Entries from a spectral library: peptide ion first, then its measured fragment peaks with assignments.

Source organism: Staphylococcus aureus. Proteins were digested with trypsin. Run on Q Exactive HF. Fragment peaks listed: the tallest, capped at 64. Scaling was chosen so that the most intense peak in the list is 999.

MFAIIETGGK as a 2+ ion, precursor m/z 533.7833
84.045=50 "imm. E-H2O",84.081=147 "imm. K-NH3",86.097=999 "imm. L/I",101.071=41
102.055=49 "imm. E",104.053=438 "imm. M",110.072=125,112.087=53
120.081=414 "imm. F",129.102=225 "y1-H2O+",130.065=69,130.086=83 "y1-NH3+"
132.081=67,136.076=134,143.118=44,147.113=146 "y1+"
155.118=94,157.134=264,158.092=98,159.091=48
171.113=40,174.069=38,175.119=384,185.129=348
186.124=52 "y2-H2O+",187.144=38,191.118=35 "int(FA-CO)",199.181=40
201.123=41,203.121=57,204.134=91 "y2+",206.100=258
213.848=44,213.859=36,215.140=53 "int(IE-CO)",219.113=50 "int(FA)"
228.135=181,243.134=57 "int(IE)",246.090=46,251.121=597 "a2+"
261.156=154 "y3+",263.139=62,272.136=41,279.116=199 "b2+"
284.197=42,289.133=175,306.160=65,350.154=122 "b3+"
362.203=274 "y4+",386.149=52,388.231=136,403.175=107
473.235=61 "y5-H2O+",491.246=138 "y5+",503.258=40,516.259=52
604.330=177 "y6+",650.325=91,651.327=129,717.414=80 "y7+"
781.366=50,782.370=97,788.451=95 "y8+",881.438=68
Estimated confidence: near certain

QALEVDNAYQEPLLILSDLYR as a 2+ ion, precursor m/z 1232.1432
172.108=71 "a2+",175.119=105 "y1+",182.093=108 "b2-H2O+",185.129=42 "int(AL)"
200.103=144 "b2+",230.078=47 "int(DN)",243.134=189 "int(LE)",244.128=42
258.109=36 "int(QE)",268.166=58,292.129=34 "int(YQ)",295.177=56 "b3-H2O+"
296.161=180 "b3-NH3+",301.115=68 "int(DNA)",303.546=38,313.187=188 "b3+"
314.172=51 "int(ALE)",324.229=46 "int(PLL)",329.146=38 "int(VDN)",338.182=55 "y2+"
342.203=37 "int(LEV)",400.184=42 "int(VDNA)",424.219=150 "b4-H2O+",425.202=179 "b4-NH3+"
442.231=123 "b4+",451.267=349 "y3+",496.275=37,511.217=57
523.289=51 "b5-H2O+",524.271=61 "b5-NH3+",529.227=38,566.294=73 "y4+"
576.310=54,638.315=68 "b6-H2O+",653.326=201 "y5+",753.346=52 "b7-NH3+"
766.410=359 "y6+",806.369=34,823.395=60 "b8-H2O+",824.380=321 "b8-NH3+"
838.405=36,841.406=38 "b8+",879.495=275 "y7+",992.579=127 "y8+"
1095.546=38,1096.549=48,1185.694=33 "y10-NH3+",1202.716=999 "y10+"
1223.140=40 "parent-H2O++",1244.554=38 "b11-NH3+",1313.747=61 "y11-H2O+",1331.759=360 "y11+"
1441.806=57 "y12-H2O+",1442.797=162 "y12-NH3+",1459.818=345 "y12+",1549.724=37
1605.870=35,1622.880=465 "y13+",1693.921=170 "y14+",1807.963=170 "y15+"
1905.959=40 "y16-NH3+",1922.989=256 "y16+",2022.058=106 "y17+",2151.092=47 "y18+"
Estimated confidence: near certain

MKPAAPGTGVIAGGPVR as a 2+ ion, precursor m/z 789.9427
117.037=18,120.065=33,120.070=15,120.176=17
129.102=438,141.102=173 "int(PA-CO)",155.082=32 "int(PG)",169.097=451 "int(PA)"
175.119=63 "y1+",186.124=12,212.139=23,215.121=20
228.134=43,238.119=16 "int(PGT-H2O)",240.134=392 "int(PAA)",243.116=17 "b2-NH3+"
254.150=40 "int(GPV)",256.129=31 "int(PGT)",260.143=44 "b2+",268.129=24
272.172=22,297.192=20 "int(KPA)",299.171=17 "int(IAGG)",313.151=25 "int(PGTG)"
323.208=29,325.187=57,331.180=13,340.169=14 "b3-NH3+"
354.214=17 "y3-NH3+",357.196=13 "b3+",368.229=99 "int(KPAA)",384.224=34
394.209=28 "int(PAAPG)",396.224=123,401.287=23,411.206=13 "b4-NH3+"
412.219=62 "int(PGTGV)",428.262=21 "y4+",482.243=63 "b5-NH3+",485.283=82 "y5+"
499.269=21 "b5+",507.292=14,525.303=33 "int(PGTGVI)",531.807=62 "y12-H2O++"
540.812=177 "y12++",556.320=127 "y6+",567.326=12 "y13-H2O++",576.330=69 "y13++"
578.329=14,596.340=30,660.375=39 "y15++",669.404=161 "y7+"
674.383=17,724.424=27 "y16++",768.473=40 "y8+",825.494=123 "y9+"
926.541=67 "y10+",983.563=134 "y11+",1062.607=22 "y12-H2O+",1063.594=41 "y12-NH3+"
1080.616=999 "y12+",1151.653=145 "y13+",1222.690=87 "y14+",1319.743=279 "y15+"
Estimated confidence: near certain

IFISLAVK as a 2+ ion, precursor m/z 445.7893
69.071=32,70.066=59,72.081=53 "imm. V",73.045=15
73.047=619,74.047=28,84.045=14,84.081=25 "imm. K-NH3"
86.097=516 "imm. L/I",91.058=508,92.057=14,101.071=22
104.053=16,110.072=79,120.081=201 "imm. F",129.102=33 "y1-H2O+"
130.087=17 "y1-NH3+",141.102=24,143.118=14,147.066=14
147.113=53 "y1+",149.045=381,150.044=29,151.042=15
156.077=33,167.056=365,168.054=35,169.052=13
169.098=12,173.128=13,175.119=18,201.123=37
214.385=14,223.063=55,225.043=205,226.118=12
227.022=18,233.165=142 "a2+",239.096=15,246.181=36 "y2+"
260.106=17,261.160=37 "b2+",272.161=55,272.176=14
296.197=31,299.062=29,303.537=12,303.557=20
314.208=22,317.218=32 "y3+",324.987=113,340.995=13
341.018=280,342.155=15,342.997=88,343.017=37
348.192=14,359.029=999,361.026=135,371.230=13
385.245=31,430.303=12 "y4+",517.336=44 "y5+",630.420=36 "y6+"
Estimated confidence: near certain